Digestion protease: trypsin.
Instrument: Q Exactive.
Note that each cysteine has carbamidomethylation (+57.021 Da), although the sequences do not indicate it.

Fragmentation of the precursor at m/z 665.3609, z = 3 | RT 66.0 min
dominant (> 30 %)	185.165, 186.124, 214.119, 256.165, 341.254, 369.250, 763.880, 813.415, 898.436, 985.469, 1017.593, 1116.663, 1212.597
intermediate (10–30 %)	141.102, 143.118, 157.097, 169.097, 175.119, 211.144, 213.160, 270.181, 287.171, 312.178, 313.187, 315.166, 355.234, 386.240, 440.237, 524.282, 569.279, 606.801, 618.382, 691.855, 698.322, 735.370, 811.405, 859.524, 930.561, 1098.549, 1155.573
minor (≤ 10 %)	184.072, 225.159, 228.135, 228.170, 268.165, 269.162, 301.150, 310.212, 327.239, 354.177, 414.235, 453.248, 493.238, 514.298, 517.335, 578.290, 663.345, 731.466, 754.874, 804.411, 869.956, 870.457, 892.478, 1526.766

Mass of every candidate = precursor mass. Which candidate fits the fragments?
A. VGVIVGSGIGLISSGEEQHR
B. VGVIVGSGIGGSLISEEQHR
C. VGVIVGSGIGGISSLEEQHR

C

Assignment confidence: 0.99
Identified fragments: 256.165: b3, 985.469: y8, 1212.597: y11, 763.880: y15 2+, 369.250: b4, 185.165: internal VI-CO, 341.254: a4, 813.415: y16 2+, 898.436: y7, 698.322: y5, 270.181: internal GVI, 157.097: b2, 175.119: y1, 1155.573: y10, 606.801: y11 2+, 569.279: y4, 213.160: internal VI, 811.405: y6, 440.237: y3, 315.166: internal GSGI, 1098.549: y9, 312.178: y2, 691.855: y13 2+, 735.370: y14 2+, 870.457: y17 2+ isotope, 754.874: y15-H2O 2+, 493.238: y8 2+, 804.411: y16-H2O 2+, 301.150: internal VGSG, 578.290: y10 2+, 663.345: y12 2+, 869.956: y17 2+, 228.170: a3, 228.135: internal GIG, 1526.766: y15